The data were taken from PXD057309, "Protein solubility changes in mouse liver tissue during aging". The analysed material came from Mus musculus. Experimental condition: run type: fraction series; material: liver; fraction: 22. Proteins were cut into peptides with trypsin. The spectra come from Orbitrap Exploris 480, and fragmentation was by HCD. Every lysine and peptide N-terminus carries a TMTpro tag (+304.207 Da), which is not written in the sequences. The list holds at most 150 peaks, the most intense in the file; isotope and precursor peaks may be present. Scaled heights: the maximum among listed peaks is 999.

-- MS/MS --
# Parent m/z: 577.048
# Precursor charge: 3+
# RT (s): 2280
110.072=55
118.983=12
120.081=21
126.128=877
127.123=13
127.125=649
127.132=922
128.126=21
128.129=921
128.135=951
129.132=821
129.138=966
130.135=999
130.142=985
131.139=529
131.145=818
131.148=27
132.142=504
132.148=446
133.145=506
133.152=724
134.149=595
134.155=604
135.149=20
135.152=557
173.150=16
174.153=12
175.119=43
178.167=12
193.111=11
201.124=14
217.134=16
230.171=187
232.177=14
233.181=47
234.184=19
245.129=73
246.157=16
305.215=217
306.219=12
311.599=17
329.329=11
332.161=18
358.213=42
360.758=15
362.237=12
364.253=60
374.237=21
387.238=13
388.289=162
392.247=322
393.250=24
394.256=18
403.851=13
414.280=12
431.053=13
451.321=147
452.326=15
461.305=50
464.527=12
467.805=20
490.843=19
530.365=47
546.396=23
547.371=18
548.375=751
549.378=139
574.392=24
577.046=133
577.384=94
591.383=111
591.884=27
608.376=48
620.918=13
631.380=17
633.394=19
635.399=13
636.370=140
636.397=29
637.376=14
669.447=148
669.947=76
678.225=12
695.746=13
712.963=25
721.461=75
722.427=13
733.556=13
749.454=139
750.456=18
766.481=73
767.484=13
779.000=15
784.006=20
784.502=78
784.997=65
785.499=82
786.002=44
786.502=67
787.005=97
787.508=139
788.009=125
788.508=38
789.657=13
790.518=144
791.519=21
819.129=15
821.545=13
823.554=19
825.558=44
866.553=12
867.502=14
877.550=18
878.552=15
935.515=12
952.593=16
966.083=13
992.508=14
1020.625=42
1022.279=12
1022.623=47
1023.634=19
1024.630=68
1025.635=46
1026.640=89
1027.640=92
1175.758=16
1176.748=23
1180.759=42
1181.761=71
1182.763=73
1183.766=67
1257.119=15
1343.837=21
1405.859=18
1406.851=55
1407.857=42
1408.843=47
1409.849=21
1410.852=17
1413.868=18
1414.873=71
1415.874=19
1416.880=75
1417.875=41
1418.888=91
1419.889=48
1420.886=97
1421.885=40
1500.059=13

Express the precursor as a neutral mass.
(m/z − 1.00728) × 3 = 1728.122 Da.

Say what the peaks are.
120.081 imm. F
126.128 tag reporter
127.123 tag reporter
127.125 tag reporter
127.132 tag reporter
128.126 tag reporter
128.129 tag reporter
128.135 tag reporter
129.132 tag reporter
129.138 tag reporter
130.135 tag reporter
130.142 tag reporter
131.139 tag reporter
131.145 tag reporter
131.148 tag reporter
132.142 tag reporter
132.148 tag reporter
133.145 tag reporter
133.152 tag reporter
134.149 tag reporter
134.155 tag reporter
135.149 tag reporter
135.152 tag reporter
305.215 cleaved tag
306.219 cleaved tag M+1
358.213 PFL internal
364.253 a1
392.247 b1
393.250 b1 M+1
414.280 y5+++
451.321 y1
452.326 y1 M+1
461.305 a2
490.843 y3++
530.365 y2-H2O
548.375 y2
549.378 y2 M+1
577.046 precursor+++
577.384 precursor+++ M+1
591.383 b5++
591.884 b5++ M+1
608.376 a3
620.918 y5++
636.370 b3
637.376 b3 M+1
669.447 y6++
669.947 y6++ M+1
721.461 a4
749.454 b4
750.456 b4 M+1
790.518 PFLK internal
791.519 PFLK internal M+1
1181.761 b5
1182.763 b5 M+1
1183.766 b5 M+2

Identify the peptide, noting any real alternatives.
- SPFLKPK: 99%